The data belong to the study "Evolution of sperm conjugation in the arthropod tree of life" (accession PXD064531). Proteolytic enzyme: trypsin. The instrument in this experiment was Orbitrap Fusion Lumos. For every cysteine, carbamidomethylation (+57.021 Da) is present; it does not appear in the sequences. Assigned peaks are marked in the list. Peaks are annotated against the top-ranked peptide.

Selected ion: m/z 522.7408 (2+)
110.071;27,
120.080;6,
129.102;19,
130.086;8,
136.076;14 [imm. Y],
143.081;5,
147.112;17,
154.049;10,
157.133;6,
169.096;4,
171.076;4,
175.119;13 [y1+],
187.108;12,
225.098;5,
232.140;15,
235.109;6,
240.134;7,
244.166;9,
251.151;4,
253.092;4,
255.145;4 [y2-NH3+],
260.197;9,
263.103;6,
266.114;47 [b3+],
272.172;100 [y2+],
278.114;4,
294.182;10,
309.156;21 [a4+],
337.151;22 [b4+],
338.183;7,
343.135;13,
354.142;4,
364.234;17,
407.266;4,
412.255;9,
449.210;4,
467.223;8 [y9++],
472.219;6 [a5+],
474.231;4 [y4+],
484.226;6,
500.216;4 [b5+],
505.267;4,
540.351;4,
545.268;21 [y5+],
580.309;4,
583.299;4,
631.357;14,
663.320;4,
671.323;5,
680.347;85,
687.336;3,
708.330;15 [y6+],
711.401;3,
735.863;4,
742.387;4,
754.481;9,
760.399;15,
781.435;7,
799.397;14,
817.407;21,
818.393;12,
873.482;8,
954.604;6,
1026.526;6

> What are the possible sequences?
(-17.03)-QGPAYASDPR
Match probability: 99%
Lower-ranked matches: n/a

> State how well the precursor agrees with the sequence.
From the calculated m/z, 522.7409, an error of -0.2 ppm follows.

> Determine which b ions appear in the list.
b3, b4 and b5.